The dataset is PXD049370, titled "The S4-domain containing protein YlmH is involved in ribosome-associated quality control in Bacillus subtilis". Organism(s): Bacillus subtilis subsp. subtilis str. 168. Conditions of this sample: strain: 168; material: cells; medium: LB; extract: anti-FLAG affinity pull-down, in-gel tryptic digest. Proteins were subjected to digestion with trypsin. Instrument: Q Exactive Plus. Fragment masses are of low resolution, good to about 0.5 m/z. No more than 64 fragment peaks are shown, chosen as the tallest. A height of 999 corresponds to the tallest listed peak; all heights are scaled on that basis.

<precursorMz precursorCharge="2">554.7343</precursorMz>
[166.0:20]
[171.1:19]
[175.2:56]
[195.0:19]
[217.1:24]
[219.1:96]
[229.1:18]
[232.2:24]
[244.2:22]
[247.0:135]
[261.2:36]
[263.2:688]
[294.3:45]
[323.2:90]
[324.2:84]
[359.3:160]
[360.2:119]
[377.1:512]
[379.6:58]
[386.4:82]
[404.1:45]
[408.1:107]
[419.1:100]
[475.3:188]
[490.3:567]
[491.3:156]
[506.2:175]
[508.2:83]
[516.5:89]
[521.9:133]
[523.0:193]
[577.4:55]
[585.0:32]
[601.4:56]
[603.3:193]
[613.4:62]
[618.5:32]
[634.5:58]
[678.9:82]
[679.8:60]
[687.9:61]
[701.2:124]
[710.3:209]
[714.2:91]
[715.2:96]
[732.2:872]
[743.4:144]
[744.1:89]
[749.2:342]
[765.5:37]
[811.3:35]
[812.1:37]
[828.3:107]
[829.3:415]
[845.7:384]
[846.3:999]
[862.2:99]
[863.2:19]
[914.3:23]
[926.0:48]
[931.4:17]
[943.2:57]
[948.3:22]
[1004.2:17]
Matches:
* DMLDQENPF (confident, 99%)
PTMs: none | Chemical formula: C47H69N11O18S | Matched intensity: 57% | Cleavages seen: 7 of 8 | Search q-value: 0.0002 | Protein match: Uncharacterized HTH-type transcriptional regulator YkuM (ykuM, O34827) | Residues: 285-293 | Protein's organism: Bacillus subtilis | Precursor neutral mass: 1107.454 Da
What each peak is: y_1 (166.0); y_2 (263.2); y_3 (377.1); y_4 (506.2); y_6 (749.2); y_7 (862.2); b_2 (247.0); b_4 (475.3); b_5 (603.3); b_6 (732.2); b_7 (846.3); y_3-H2O (359.3); b_2-H2O (229.1); b_6-H2O (714.2); b_6-NH3 (715.2); b_7-H2O (828.3); b_7-NH3 (829.3); a_2 (219.1); y_7+i (863.2)